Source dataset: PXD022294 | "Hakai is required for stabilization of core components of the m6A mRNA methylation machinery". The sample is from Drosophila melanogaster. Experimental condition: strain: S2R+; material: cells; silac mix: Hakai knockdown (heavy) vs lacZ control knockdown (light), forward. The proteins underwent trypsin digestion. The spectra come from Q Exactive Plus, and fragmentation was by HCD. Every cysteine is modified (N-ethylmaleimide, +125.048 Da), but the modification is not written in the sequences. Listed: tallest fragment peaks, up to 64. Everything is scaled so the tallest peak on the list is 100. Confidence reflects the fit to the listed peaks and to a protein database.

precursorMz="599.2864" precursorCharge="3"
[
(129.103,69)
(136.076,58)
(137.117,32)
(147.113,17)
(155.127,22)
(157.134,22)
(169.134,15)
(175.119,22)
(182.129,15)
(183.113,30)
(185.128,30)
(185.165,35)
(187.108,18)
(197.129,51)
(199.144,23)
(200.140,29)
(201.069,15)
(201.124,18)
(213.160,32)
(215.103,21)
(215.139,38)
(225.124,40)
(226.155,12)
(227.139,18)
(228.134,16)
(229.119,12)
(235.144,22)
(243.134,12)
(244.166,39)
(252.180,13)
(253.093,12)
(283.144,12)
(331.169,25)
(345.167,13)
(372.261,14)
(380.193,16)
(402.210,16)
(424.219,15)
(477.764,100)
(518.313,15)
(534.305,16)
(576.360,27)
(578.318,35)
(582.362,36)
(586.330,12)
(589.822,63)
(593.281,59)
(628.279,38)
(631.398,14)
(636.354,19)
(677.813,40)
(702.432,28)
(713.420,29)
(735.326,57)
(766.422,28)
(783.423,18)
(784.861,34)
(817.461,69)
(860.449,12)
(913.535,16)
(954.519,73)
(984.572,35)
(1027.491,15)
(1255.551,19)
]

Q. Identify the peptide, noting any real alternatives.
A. QVVDVCDEFSK[Label:13C(6)15N(2)]EEK[Label:13C(6)15N(2)] (prob. 0.99)

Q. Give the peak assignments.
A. y1-H2O 137.117, y1 155.127, a2 200.140, b2 228.134, b4-H2O 424.219, precursor-H2O^3+ 593.281, y9^2+ 628.279, y5 636.354, y10^2+ 677.813, y11^2+ 735.326, y6 783.423, y12^2+ 784.861, y8 1027.491, y9 1255.551

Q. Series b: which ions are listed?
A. b2.

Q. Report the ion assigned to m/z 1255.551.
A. The signal at m/z 1255.551 is annotated y9: the last 9 residues (CDEFSKEEK), charge 1+.

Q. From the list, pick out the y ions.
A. y1, y5, y6, y8, y9, y10, y11 and y12.